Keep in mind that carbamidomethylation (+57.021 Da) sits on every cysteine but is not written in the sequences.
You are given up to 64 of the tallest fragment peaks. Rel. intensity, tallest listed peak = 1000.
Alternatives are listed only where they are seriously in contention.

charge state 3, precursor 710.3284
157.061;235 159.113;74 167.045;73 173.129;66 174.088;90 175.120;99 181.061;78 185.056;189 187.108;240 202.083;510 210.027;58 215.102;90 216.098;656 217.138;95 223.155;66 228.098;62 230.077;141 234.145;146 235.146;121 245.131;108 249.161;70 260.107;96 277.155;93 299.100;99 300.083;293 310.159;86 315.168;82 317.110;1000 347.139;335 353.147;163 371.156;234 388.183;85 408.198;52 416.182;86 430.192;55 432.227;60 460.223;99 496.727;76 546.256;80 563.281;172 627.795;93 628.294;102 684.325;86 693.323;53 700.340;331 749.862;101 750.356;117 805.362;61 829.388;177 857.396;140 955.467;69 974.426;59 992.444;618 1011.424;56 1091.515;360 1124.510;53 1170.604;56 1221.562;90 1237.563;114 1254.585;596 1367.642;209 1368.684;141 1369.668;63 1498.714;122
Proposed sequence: SNDVSQMIYVYEHNTNSK (prob. 0.99)
Mods: none; Formula: C90H137N25O33S; Precursor error: +4.8 ppm; Explained intensity: 80%; Bonds covered: 12 of 17; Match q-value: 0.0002; Precursor neutral mass: 2127.963 Da; Residues whose order the peaks leave open: S1-N2, S5-Q6, N14-N16, S17-K18
Fragment annotation:
- 317.110: b3
- 216.098: internal-SQ
- 992.444: y8
- 1254.585: y10
- 202.083: b2
- 1091.515: y9
- 347.139: internal-SQM
- 700.340: y6
- 300.083: b3-NH3
- 187.108: internal-VS
- 1367.642: y11
- 185.056: b2-NH3
- 829.388: y7
- 563.281: y5
- 234.145: y2
- 230.077: internal-ND
- 857.396: y14++
- 1498.714: y12
- 1237.563: y10-NH3
- 245.131: internal-MI
- 628.294: y10++ isotope
- 749.862: y12++
- 299.100: b3-H2O
- 460.223: internal-SQMI
- 260.107: internal-QM
- 217.138: internal-MI-CO
- 627.795: y10++
- 277.155: internal-IY
- 174.088: a2
- 215.102: internal-DV
- 416.182: b4
- 684.325: y11++
- 388.183: a4
- 315.168: internal-VSQ
- 546.256: y9++
- 496.727: y8++
- 159.113: internal-VS-CO
- 249.161: internal-IY-CO
- 805.362: y13-NH3++
- 974.426: y8-H2O
- 430.192: internal-DVSQ
- 408.198: internal-MIY

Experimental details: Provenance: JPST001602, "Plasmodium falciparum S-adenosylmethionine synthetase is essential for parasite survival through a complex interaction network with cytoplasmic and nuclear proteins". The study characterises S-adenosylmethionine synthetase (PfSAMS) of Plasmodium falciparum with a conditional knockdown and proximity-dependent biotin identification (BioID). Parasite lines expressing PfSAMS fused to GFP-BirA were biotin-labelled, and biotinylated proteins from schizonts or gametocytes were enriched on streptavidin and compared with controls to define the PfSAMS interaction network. Conditions of this sample: organism: Plasmodium falciparum; strain: NF54; extract: streptavidin pull-down of biotinylated proteins; method: nanoLC-MS/MS Orbitrap Exploris 480 DDA positive mode. The digestion used trypsin. MS2 fragmentation method: HCD.